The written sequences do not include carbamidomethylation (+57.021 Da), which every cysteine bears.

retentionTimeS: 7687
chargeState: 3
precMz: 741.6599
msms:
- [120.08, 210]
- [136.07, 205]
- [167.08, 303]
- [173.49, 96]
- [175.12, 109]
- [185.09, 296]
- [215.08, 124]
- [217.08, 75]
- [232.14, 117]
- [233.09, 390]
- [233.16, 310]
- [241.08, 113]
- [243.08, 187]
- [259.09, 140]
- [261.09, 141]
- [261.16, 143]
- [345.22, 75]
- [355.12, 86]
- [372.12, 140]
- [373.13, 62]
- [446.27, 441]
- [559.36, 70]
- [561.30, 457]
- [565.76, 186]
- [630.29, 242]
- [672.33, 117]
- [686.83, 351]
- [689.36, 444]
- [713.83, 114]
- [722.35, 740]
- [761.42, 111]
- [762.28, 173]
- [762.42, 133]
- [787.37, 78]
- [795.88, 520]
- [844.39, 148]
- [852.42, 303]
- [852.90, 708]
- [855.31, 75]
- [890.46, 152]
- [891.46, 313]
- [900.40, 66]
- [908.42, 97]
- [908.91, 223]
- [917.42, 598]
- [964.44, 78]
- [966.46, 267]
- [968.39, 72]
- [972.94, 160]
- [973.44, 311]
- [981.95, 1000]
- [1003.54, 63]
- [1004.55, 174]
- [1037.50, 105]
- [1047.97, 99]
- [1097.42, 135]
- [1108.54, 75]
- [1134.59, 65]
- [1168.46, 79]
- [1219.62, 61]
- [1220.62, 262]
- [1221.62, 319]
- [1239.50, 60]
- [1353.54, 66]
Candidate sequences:
#1 EMEENFALEAANYQDTIGR and a sodium ion in place of a proton (+21.982 Da), position not fixed by the fragments	90%
Source protein: Vimentin (Vim, P20152); Protein positions: 346-364; Measured neutral mass: 2221.958 Da
What each peak is:
ion	m/z
y1	175.12
y2	232.14
y3	345.22
y4	446.27
y5	561.30
y6	689.36
y7	852.42
y8	966.46
y9	1037.50
y10	1108.54
y11 2+	630.29
y12 2+	686.83
y13 2+	722.35
y14 2+	795.88
y15 2+	852.90
y16 2+	917.42
y17 2+	981.95
b2	261.09
y6-NH3	672.33
y13-NH3 2+	713.83
y14-NH3 2+	787.37
y15-NH3 2+	844.39
y16-H2O 2+	908.42
y16-NH3 2+	908.91
y17-H2O 2+	972.94
y17-NH3 2+	973.44
b2-H2O	243.08
b3-H2O	372.12
b6-H2O	762.28
b9-H2O	1097.42
b10-H2O	1168.46
b11-H2O	1239.50
b12-H2O	1353.54
a2	233.09
internal-DT	217.08
internal-EE-H2O	241.08
internal-EE	259.09
internal-EEN-H2O	355.12
internal-EEN	373.13
imm. F	120.08
imm. Y	136.07

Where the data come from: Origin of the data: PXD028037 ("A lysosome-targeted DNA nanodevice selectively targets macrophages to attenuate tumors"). The sample analysed here came from Mus musculus. Proteolysis was carried out with trypsin. Spectra were acquired by HCD fragmentation; the instrument was Orbitrap Fusion Lumos.